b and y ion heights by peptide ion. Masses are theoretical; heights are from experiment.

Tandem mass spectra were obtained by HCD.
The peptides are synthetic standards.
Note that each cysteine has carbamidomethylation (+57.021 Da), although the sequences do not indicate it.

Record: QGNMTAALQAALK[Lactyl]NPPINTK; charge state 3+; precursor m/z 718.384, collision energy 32
147.113;29 "y1",
186.087;5 "b2",
248.160;7 "y2",
300.130;9 "b3",
335.200;8 "y6(2+)",
362.203;13 "y3",
572.340;10 "y5",
584.340;2 "y10(2+)",
603.255;7 "b6",
669.393;100 "y6",
674.293;33 "b7",
783.436;34 "y7",
787.377;10 "b8",
791.406;18 "b15(2+)",
896.475;1 "b17(2+)",
915.435;2 "b9",
927.511;2 "y17(2+)",
983.552;13 "y8",
986.472;4 "b10",
1057.510;7 "b11",
1096.636;3 "y9",
1167.673;3 "y10",
1170.594;3 "b12",
1238.710;1 "y11"

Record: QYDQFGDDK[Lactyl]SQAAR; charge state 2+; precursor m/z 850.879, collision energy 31
175.119;31 "y1",
246.156;14 "y2",
292.129;13 "b2",
317.193;20 "y3",
407.156;38 "b3",
445.252;13 "y4",
510.241;4 "y9(2+)",
532.284;35 "y5",
535.215;4 "b4",
583.775;5 "y10(2+)",
585.241;2 "b9(2+)",
628.757;1 "b10(2+)",
682.283;3 "b5",
705.318;12 "y12(2+)",
732.400;24 "y6",
763.823;1 "b13(2+)",
847.427;23 "y7",
854.332;1 "b7",
962.454;11 "y8",
1019.475;100 "y9",
1166.544;47 "y10",
1169.475;1 "b9",
1294.602;17 "y11",
1384.565;1 "b11",
1409.629;27 "y12",
1572.693;1 "y13"

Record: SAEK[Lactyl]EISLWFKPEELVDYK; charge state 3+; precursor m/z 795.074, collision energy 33
147.113;53 "y1",
159.076;54 "b2",
288.119;15 "b3",
310.176;59 "y2",
425.203;25 "y3",
524.271;11 "y4",
617.278;12 "b5",
727.372;15 "y11(2+)",
827.430;21 "y13(2+)",
883.972;12 "y14(2+)",
948.493;17 "y15(2+)",
992.494;100 "y8",
1120.589;27 "y9",
1267.657;31 "y10",
1453.736;21 "y11"

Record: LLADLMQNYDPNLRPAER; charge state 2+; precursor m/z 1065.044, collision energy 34
175.119;16 "y1",
227.175;37 "b2",
298.213;4 "b3",
413.239;14 "b4",
526.324;4 "b5",
657.364;4 "b6",
802.386;7 "y13(2+)",
1344.666;19 "y11",
1603.765;100 "y13"

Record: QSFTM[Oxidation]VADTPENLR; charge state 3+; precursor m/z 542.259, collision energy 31
175.119;40 "y1",
216.098;5 "b2",
266.148;2 "y4(2+)",
288.203;6 "y2",
314.674;62 "y5(2+)",
363.166;1 "b3",
365.198;7 "y6(2+)",
402.246;27 "y3",
464.214;12 "b4",
531.289;18 "y4",
581.282;1 "y10(2+)",
611.249;60 "b5",
628.341;100 "y5",
710.318;10 "b6",
729.389;38 "y6",
781.355;1 "b7",
844.416;63 "y7",
896.382;3 "b8",
915.453;28 "y8",
1014.521;2 "y9"

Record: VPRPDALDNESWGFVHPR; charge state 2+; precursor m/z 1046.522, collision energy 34
175.119;85 "y1",
272.172;85 "y2",
353.230;42 "b3",
409.231;35 "y3",
565.309;100 "b5",
864.457;56 "b8",
1107.543;35 "b10",
1228.586;61 "y10"

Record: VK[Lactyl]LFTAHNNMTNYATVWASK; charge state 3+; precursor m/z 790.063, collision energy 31
147.113;41 "y1",
234.145;40 "y2",
300.192;100 "b2",
305.182;19 "y3",
413.276;22 "b3",
435.248;18 "b7(2+)",
491.261;52 "y4",
492.269;19 "b8(2+)",
549.291;32 "b9(2+)",
560.344;4 "b4",
590.330;22 "y5",
665.335;5 "b11(2+)",
691.377;28 "y6",
732.429;2 "b6",
750.351;5 "y13(2+)",
762.414;24 "y7",
803.888;2 "b13(2+)",
818.880;15 "y14(2+)",
869.488;5 "b7",
925.478;20 "y8",
978.457;6 "y17(2+)",
983.531;5 "b8",
1034.999;17 "y18(2+)",
1039.521;7 "y9",
1097.574;10 "b9",
1135.057;2 "y19(2+)",
1140.568;18 "y10",
1228.614;3 "b10",
1271.609;1 "y11",
1385.652;2 "y12",
1499.695;4 "y13",
1707.791;1 "y15"

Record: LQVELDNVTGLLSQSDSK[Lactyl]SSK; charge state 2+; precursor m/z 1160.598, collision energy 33
147.113;12 "y1",
234.145;11 "y2",
242.150;100 "b2",
321.177;23 "y3",
341.218;22 "b3",
470.261;27 "b4",
521.293;21 "y4",
583.345;4 "b5",
608.325;40 "y5",
698.372;4 "b6",
723.352;21 "y6",
810.384;38 "y7",
911.483;5 "b8",
938.443;16 "y8",
1025.475;57 "y9",
1138.559;32 "y10",
1251.643;14 "y11",
1308.664;40 "y12",
1409.712;52 "y13",
1508.780;12 "y14",
1622.823;9 "y15",
1737.850;7 "y16",
1850.934;6 "y17"

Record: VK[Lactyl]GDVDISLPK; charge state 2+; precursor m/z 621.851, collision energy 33
147.113;16 "y1",
244.166;85 "y2",
300.192;31 "b2",
357.213;5 "b3",
357.250;13 "y3",
472.240;11 "b4",
557.366;10 "y5",
571.309;3 "b5",
572.316;18 "y10(2+)",
672.393;9 "y6",
686.336;7 "b6",
771.461;12 "y7",
886.488;9 "y8",
943.509;100 "y9",
1143.626;13 "y10"

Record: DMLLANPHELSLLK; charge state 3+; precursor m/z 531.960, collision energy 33
147.113;40 "y1",
187.144;2 "y3(2+)",
247.075;100 "b2",
260.197;17 "y2",
360.159;22 "b3",
373.281;5 "y3",
420.253;60 "y7(2+)",
460.313;11 "y4",
468.779;100 "y8(2+)",
525.801;20 "y9(2+)",
544.280;3 "b5",
561.319;48 "y10(2+)",
573.397;15 "y5",
617.861;41 "y11(2+)",
674.403;25 "y12(2+)",
702.440;29 "y6",
839.499;24 "y7",
936.551;95 "y8",
1050.594;16 "y9",
1121.631;30 "y10"